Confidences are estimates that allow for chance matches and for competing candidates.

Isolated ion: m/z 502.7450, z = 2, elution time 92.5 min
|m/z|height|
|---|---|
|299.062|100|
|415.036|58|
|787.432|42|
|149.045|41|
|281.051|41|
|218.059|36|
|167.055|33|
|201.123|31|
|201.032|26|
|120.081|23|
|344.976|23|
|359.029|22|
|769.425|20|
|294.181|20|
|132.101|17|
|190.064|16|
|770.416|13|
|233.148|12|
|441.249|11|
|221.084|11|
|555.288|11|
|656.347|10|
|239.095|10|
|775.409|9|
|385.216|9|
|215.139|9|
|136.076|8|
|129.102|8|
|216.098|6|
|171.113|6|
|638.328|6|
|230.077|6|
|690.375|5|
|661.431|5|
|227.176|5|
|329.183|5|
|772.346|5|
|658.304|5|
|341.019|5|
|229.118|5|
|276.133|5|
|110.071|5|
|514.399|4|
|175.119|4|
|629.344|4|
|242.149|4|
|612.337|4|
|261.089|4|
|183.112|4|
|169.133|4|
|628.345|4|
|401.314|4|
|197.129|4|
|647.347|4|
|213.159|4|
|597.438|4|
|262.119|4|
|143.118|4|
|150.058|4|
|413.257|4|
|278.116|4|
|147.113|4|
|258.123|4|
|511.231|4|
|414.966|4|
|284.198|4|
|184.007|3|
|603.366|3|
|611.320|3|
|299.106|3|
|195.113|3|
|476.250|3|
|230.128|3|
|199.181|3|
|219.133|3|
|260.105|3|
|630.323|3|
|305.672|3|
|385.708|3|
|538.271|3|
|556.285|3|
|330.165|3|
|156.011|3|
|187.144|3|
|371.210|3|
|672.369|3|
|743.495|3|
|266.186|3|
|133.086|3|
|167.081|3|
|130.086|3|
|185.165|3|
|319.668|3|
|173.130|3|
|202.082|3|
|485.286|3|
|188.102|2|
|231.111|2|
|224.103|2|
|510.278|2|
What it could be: {"GC[Carbamidomethyl]PPVFNTL": 0.99}
Molecular formula: C45H69N11O13S | Precursor mass error: -4.2 ppm | Share of listed intensity explained: 28% | Backbone bonds with an ion: 6 of 8
Fragment matches: imm F (120.08); y1 (132.10); a2 (190.06); y2-H2O (215.14); b2 (218.06); y2 (233.15); internal PPV (294.18); y3-H2O (329.18); y3-NH3 (330.17); internal PPVF (441.25); y4-H2O (476.25); b5 (511.23); internal PPVFN (555.29); b6 (658.30); y6-H2O (672.37); y6 (690.38); y7-H2O (769.43); y7-NH3 (770.42); b7 (772.35); y7 (787.43)

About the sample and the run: Sample origin: Cricetulus griseus. Experimental condition: strain: CHO-K1 (monoclonal antibody producing); material: cells; medium: SFM-II; treatment: 37 °C (no shift). The proteins were cleaved with trypsin. Instrument: Orbitrap Eclipse, HCD.